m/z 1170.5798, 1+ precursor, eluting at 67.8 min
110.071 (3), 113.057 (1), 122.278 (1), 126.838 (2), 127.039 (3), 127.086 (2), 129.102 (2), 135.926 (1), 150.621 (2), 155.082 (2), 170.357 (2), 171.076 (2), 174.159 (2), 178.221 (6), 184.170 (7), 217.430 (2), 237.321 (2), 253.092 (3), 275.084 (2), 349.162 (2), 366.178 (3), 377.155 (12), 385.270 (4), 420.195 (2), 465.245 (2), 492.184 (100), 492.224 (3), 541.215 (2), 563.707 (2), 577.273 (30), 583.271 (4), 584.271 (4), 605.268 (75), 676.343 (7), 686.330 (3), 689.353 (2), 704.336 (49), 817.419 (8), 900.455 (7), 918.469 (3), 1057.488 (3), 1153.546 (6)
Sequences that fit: {"(-17.03)-QQHDIVITAY": 0.99}
Modified residues: cyclisation to pyroglutamate on the N-terminus | Elemental formula: C53H79N13O17 | Precursor error: +0.7 ppm | Intensity explained: 82% | Cleavages seen: 6 of 9 | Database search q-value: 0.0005 | Organism: Homo sapiens | Order taken from the database: Q1-H3, A9-Y10
Fragment assignments: 377.155 b3; 492.184 b4; 605.268 b5; 704.336 b6; 817.419 b7; 918.469 b8; 686.330 b6-H2O; 900.455 b8-H2O; 349.162 a3; 577.273 a5; 676.343 a6; 1153.546 p-NH3; 253.092 internal HD; 366.178 internal HDI; 465.245 internal HDIV; 110.071 immonium H

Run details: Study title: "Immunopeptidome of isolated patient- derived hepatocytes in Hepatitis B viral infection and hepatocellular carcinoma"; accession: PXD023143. Source species: Homo sapiens. The experiment did not involve protease digestion of the sample. Mass spectrometer: Orbitrap Fusion Lumos. Fragmentation method: HCD.